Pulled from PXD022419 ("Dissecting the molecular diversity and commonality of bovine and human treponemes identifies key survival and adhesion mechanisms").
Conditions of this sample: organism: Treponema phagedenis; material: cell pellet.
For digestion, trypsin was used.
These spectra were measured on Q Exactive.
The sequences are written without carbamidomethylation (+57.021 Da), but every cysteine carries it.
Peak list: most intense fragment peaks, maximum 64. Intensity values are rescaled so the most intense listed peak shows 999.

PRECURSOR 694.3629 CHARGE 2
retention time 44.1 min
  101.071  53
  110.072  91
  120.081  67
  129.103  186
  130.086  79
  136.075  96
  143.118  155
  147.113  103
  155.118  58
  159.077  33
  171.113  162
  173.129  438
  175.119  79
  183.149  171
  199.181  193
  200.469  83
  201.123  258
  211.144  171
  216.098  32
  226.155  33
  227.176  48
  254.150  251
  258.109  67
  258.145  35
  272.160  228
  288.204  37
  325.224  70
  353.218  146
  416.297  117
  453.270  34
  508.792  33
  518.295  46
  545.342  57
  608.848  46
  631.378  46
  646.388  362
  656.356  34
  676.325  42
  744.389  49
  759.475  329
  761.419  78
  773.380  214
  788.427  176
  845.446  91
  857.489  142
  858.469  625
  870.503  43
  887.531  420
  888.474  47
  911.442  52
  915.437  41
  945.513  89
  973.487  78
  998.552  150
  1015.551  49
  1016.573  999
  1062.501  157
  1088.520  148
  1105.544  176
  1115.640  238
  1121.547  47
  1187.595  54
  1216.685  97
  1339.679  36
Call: AATEQVEAAASALR
Confidence in the match: 90%
Close rivals: n/a
Calculated mass: 1386.7103 Da | Precursor mass error: +0.7 ppm | Intensity explained: 4% | From protein: Holliday junction branch migration complex subunit RuvA (ruvA, A0A0B7GU66) | Location: 165-178 | Measured neutral mass: 1386.711 Da | Stretches of unproven order: A1-E4, Q5-V6, E7-A12
Peak identities: 788.427 y8; 175.119 y1; 101.071 Imm-Q; 1015.551 y10; 288.204 y2